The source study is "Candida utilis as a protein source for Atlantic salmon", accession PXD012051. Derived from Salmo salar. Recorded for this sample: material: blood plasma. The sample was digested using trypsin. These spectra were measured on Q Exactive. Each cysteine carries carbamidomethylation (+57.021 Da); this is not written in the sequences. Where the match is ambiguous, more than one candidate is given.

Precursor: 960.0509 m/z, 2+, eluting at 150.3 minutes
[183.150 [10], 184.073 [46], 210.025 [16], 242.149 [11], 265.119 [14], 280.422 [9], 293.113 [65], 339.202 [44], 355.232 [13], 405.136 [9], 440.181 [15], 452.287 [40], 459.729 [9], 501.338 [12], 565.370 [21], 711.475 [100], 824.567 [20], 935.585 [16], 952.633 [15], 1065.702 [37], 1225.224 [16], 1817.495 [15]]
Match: YEFATEILQIPIQLLK
Probability: 90%
Other contenders: none in contention
Modifications: none; Chemical formula: C92H147N19O25; Calculated mass: 1918.0816 Da; Precursor error: +3.0 ppm; Bond coverage: 5 of 15; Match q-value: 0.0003; Protein's organism: Salmo salar; Measured neutral mass: 1918.087 Da; Order not shown by the fragments: Y1-E2, A4-I7, L8-I10, P11-I12, Q13-K16
Ion assignments: y6 711.475, b2 293.113, internal-QIP 339.202, internal-LQIP 452.287, y9 1065.702, internal-PIQLL 565.370, y8-NH3 935.585, b3 440.181, a2 265.119, internal-ILQ 355.232, y4 501.338, internal-LQ 242.149